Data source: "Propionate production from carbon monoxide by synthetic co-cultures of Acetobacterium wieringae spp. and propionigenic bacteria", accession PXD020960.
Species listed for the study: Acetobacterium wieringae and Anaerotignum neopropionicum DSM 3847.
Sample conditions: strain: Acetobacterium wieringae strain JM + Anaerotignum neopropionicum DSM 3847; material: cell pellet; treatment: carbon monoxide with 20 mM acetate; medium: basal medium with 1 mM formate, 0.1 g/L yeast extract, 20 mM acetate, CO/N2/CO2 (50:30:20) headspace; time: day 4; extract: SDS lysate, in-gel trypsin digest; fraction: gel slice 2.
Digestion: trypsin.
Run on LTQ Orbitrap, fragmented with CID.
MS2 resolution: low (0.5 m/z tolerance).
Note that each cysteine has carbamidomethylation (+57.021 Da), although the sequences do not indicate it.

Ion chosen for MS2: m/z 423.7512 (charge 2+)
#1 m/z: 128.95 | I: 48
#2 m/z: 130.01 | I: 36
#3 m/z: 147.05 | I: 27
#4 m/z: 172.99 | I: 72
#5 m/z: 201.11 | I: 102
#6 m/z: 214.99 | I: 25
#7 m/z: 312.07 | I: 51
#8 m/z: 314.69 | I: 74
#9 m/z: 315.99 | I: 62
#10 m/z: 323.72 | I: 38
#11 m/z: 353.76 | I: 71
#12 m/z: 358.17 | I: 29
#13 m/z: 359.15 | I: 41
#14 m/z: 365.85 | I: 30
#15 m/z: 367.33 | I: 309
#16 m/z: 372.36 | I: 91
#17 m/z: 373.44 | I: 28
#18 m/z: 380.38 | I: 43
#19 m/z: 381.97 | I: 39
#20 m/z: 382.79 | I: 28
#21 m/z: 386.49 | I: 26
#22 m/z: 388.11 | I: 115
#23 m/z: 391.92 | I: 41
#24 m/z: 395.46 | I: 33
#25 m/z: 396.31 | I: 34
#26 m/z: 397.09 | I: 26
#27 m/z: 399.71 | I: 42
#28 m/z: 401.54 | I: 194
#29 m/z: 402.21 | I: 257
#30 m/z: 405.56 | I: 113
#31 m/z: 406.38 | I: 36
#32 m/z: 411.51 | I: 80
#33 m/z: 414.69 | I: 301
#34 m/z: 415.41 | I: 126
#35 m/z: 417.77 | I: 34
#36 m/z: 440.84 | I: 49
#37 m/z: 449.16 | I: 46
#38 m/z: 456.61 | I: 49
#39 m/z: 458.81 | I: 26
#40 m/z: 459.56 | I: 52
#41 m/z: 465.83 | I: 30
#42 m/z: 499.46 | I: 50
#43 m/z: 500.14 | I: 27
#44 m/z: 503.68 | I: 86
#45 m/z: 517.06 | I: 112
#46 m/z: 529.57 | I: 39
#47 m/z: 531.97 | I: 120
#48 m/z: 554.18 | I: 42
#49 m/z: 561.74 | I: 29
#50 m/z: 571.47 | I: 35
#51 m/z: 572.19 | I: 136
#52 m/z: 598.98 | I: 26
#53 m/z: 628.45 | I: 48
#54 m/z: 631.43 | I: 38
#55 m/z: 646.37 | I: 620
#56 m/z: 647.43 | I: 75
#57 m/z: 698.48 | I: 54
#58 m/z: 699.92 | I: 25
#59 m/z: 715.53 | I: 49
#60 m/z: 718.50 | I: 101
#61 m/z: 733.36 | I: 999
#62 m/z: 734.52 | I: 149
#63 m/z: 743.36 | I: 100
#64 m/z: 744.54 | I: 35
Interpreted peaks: {"147.05": "y1+", "388.11": "y3+", "517.06": "y4+", "646.37": "y5+", "733.36": "y6+", "367.33": "y6++", "201.11": "b2+", "572.19": "b5+", "312.07": "b3-H2O+", "554.18": "b5-H2O+", "172.99": "a2+", "414.69": "parent-H2O++", "647.43": "y5+ isotope", "734.52": "y6+ isotope"}
Proposed peptides:
* ISEELKK	0.99
Modified residues: none
Chemical formula: C37H67N9O13
Theoretical neutral mass: 845.4858 Da
Error: +2.4 ppm
Bond coverage: 6 of 6
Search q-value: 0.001
Precursor neutral mass: 845.488 Da